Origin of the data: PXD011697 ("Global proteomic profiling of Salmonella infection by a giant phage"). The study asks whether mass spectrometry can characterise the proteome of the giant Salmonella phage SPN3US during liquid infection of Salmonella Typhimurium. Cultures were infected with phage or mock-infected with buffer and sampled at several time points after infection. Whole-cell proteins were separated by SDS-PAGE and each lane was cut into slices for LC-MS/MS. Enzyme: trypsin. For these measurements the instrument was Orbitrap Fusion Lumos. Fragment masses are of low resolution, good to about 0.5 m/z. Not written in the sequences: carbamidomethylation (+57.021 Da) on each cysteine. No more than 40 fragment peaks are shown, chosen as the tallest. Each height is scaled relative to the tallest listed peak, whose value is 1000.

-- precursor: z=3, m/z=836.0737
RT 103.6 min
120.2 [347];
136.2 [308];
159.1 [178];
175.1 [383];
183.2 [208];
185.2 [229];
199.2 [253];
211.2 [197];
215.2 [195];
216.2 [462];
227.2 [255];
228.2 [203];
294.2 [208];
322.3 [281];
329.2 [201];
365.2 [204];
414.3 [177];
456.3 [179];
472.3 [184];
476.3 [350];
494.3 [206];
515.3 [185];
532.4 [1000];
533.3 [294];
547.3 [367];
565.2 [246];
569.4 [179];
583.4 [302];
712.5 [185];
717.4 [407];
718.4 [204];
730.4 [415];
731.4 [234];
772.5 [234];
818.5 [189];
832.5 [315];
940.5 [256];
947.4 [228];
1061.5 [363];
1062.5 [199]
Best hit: EPLATAFPLMNLM[+15.9949]NDDGQPLFR, probability 0.80; EPLATAFPLM[+15.9949]NLMNDDGQPLFR, probability 0.20
Too few site-determining ions to place the modification firmly.
What each peak is for the leading candidate: y4 = 532.4, b7 = 730.4, y6 = 717.4, y1 = 175.1, y9 = 1061.5, Imm-F = 120.2, y7 = 832.5, b6 = 583.4, y4 13C = 533.3, b9 = 940.5, b2 = 227.2, a2 = 199.2, b6-H2O = 565.2, b7 13C = 731.4, y8 = 947.4, b5-H2O = 494.3, y9 13C = 1062.5, b7-H2O = 712.5, y4-NH3 = 515.3, b8²⁺ = 414.3